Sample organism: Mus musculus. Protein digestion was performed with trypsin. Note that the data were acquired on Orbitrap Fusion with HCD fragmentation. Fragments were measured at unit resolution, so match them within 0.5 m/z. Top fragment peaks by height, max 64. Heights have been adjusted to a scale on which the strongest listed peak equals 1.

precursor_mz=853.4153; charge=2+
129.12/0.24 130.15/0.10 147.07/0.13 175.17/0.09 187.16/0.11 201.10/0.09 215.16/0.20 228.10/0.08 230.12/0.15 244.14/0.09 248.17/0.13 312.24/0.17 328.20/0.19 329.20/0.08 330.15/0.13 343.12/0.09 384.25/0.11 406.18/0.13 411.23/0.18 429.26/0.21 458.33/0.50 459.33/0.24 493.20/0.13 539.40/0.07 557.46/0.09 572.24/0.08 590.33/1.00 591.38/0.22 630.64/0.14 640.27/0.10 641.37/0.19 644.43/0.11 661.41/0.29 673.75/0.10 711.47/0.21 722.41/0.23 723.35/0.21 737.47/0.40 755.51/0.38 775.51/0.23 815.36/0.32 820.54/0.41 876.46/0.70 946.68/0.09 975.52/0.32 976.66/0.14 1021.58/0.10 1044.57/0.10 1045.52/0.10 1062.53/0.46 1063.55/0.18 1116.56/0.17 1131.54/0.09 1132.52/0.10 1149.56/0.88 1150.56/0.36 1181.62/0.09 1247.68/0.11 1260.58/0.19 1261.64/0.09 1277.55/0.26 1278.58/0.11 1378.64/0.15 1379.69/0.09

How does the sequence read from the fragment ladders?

Charge 2+ and m/z 853.4153 put the neutral mass of the precursor at 1704.816 Da.

Reading from the C-terminal end, the y series starts at water plus a proton (19.018):
y1 147.07: +128.05 = K/Q
y? 406.18: +259.11 = a gap consistent with C + R, or K/Q + M
y? 493.20: +87.02 = S
y? 590.33: +97.13 = P
y? 661.41: +71.08 = A
y? 775.51: +114.10 = N
y? 876.46: +100.95 = T
y? 975.52: +99.06 = V
y? 1062.53: +87.01 = S
y? 1149.56: +87.03 = S
y? 1277.55: +127.99 = K/Q
y? 1378.64: +101.09 = T
Gap between the last y ion and the whole peptide (MH+): 327.18 = a gap of unknown composition

b series from the N-terminal end, starting value H+ (1.007):
b2 215.16: +214.15 = a gap consistent with D + V, or L/I + T
b3 328.20: +113.04 = L/I
b4 429.26: +101.06 = T
b5 557.46: +128.20 = K/Q
b6 644.43: +86.97 = S
b? 1045.52: +401.09 = a gap of unknown composition
b? 1116.56: +71.04 = A

These singly charged ions give only part of the sequence: <gap 214.15>LT(K/Q)SSVTNAPS<gap 259.11>(K/Q). L stands for leucine or isoleucine, which have the same mass.

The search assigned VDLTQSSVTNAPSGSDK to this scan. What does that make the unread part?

214.15 = VD (calculated 214.095)
259.11 = GSD (calculated 259.080)
Total: 1704.817 Da calculated, 1704.816 Da from the precursor.

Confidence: high, 99%
Fragment matches:
- y1, 147.07
- y4, 406.18
- y5, 493.20
- y6, 590.33
- y7, 661.41
- y8, 775.51
- y9, 876.46
- y10, 975.52
- y11, 1062.53
- y12, 1149.56
- y13, 1277.55
- y14, 1378.64
- b2, 215.16
- b3, 328.20
- b4, 429.26
- b5, 557.46
- b6, 644.43
- b10, 1045.52
- b11, 1116.56
- y1-H2O, 129.12
- y2-H2O, 244.14
- y6-H2O, 572.24
- y11-H2O, 1044.57
- y12-H2O, 1131.54
- y12-NH3, 1132.52
- y13-NH3, 1260.58
- y15-H2O++, 737.47
- b4-H2O, 411.23
- b5-H2O, 539.40
- a2, 187.16
- y6 isotope, 591.38
- y10 isotope, 976.66
- y11 isotope, 1063.55
- y12 isotope, 1150.56
- y13-NH3 isotope, 1261.64
- y13 isotope, 1278.58
- y14 isotope, 1379.69